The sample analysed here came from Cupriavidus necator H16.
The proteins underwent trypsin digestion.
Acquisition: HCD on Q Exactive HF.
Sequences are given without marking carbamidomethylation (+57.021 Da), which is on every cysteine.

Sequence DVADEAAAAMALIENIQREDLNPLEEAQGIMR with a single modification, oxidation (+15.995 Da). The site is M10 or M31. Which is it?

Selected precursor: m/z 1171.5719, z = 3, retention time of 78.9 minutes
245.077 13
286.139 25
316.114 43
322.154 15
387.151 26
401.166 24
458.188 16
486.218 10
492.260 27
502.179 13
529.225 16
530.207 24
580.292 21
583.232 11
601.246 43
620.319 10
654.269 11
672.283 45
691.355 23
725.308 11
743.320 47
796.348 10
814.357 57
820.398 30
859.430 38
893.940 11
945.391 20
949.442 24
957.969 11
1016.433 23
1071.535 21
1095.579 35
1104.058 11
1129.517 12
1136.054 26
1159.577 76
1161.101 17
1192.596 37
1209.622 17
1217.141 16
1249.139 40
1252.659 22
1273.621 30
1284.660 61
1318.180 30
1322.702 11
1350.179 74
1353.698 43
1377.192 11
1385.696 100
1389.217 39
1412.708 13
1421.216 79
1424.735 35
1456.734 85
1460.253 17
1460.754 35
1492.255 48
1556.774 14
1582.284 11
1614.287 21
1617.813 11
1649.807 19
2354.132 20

Position of the modification: M31. Written out: DVADEAAAAMALIENIQREDLNPLEEAQGIM[Oxidation]R. A fit to y10 at 1159.577, y21(2+) at 1249.139 and y22(2+) at 1284.660 is obtained with M31 and not with M10.

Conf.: firm
What each peak is:
| m/z | ion |
|---|---|
| 245.077 | DE internal |
| 286.139 | b3 |
| 316.114 | ADE internal |
| 322.154 | y2 |
| 387.151 | ADEA internal |
| 401.166 | b4 |
| 458.188 | EEAQ internal |
| 492.260 | y4 |
| 530.207 | b5 |
| 580.292 | y10(2+) |
| 583.232 | b6-H2O |
| 601.246 | b6 |
| 620.319 | y5 |
| 654.269 | b7-H2O |
| 672.283 | b7 |
| 691.355 | y6 |
| 725.308 | b8-H2O |
| 743.320 | b8 |
| 796.348 | b9-H2O |
| 814.357 | b9 |
| 820.398 | y7 |
| 893.940 | y15(2+) |
| 945.391 | b10 |
| 949.442 | y8 |
| 957.969 | y16(2+) |
| 1016.433 | b11 |
| 1071.535 | y18(2+) |
| 1095.579 | y10-CH4SO |
| 1104.058 | y19-CH4SO(2+) |
| 1129.517 | b12 |
| 1136.054 | y19(2+) |
| 1159.577 | y10 |
| 1192.596 | y20(2+) |
| 1209.622 | y11-CH4SO |
| 1217.141 | y21-CH4SO(2+) |
| 1249.139 | y21(2+) |
| 1252.659 | y22-CH4SO(2+) |
| 1273.621 | y11 |
| 1284.660 | y22(2+) |
| 1318.180 | y23-CH4SO(2+) |
| 1322.702 | y12-CH4SO |
| 1350.179 | y23(2+) |
| 1353.698 | y24-CH4SO(2+) |
| 1377.192 | y24-NH3(2+) |
| 1385.696 | y24(2+) |
| 1389.217 | y25-CH4SO(2+) |
| 1412.708 | y25-NH3(2+) |
| 1421.216 | y25(2+) |
| 1424.735 | y26-CH4SO(2+) |
| 1456.734 | y26(2+) |
| 1460.253 | y27-CH4SO(2+) |
| 1460.754 | y27-CH4SO(2+) iso1 |
| 1492.255 | y27(2+) |
| 1556.774 | y28(2+) |
| 1582.284 | y29-CH4SO(2+) |
| 1614.287 | y29(2+) |
| 1617.813 | y30-CH4SO(2+) |
| 1649.807 | y30(2+) |
| 2354.132 | b22 |